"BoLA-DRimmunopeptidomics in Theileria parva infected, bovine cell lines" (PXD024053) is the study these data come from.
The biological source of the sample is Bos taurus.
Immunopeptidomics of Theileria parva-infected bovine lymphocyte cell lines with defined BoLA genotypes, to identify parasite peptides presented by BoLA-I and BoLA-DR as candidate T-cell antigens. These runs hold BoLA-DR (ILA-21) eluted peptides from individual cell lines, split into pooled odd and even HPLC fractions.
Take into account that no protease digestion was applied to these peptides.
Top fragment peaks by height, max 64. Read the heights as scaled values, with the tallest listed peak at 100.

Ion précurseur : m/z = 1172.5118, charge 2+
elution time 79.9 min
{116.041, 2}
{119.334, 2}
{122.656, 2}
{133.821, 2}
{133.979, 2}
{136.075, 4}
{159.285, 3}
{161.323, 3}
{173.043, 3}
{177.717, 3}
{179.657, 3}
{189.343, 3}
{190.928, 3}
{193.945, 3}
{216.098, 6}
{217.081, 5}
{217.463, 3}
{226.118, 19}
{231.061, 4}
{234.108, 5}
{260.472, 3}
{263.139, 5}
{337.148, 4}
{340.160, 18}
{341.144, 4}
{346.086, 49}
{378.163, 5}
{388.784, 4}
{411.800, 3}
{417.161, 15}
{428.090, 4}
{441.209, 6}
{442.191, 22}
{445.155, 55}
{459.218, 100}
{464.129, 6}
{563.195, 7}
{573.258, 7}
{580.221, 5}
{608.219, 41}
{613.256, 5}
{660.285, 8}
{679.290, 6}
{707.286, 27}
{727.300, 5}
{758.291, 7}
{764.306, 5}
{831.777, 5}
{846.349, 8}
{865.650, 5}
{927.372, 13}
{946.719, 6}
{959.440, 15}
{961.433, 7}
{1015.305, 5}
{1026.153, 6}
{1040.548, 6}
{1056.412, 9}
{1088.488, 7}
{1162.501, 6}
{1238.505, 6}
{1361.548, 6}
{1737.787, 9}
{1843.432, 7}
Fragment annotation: 136.075 [imm Y]; 216.098 [y2-H2O]; 217.081 [y2-NH3]; 226.118 [PQ internal]; 231.061 [b2]; 234.108 [y2]; 263.139 [VY internal]; 340.160 [NPQ internal]; 346.086 [b3]; 378.163 [DVY internal]; 417.161 [a4]; 441.209 [y4-H2O]; 442.191 [y4-NH3]; 445.155 [b4]; 459.218 [y4]; 573.258 [y5]; 580.221 [a5]; 608.219 [b5]; 660.285 [y6]; 679.290 [a6]; 707.286 [b6]; 758.291 [y7-NH3]; 764.306 [b7]; 846.349 [y8]; 927.372 [b8]; 959.440 [y9]; 1056.412 [b9]; 1088.488 [y10]; 1238.505 [b11-H2O]
ID: DDDVYVGYESLELADSNPQNT
Confidence: 99%
Modifications: none
Molecular formula: C99H146N24O42
Matched intensity: 76%
Bond coverage: 15 of 20
Source protein: Heat shock 70 kDa protein 13 (HSPA13, Q2TBX4)
Species: Bos taurus
Order not fixed by the main ion series: S10-L11, A14-D15, P18-Q19, N20-T21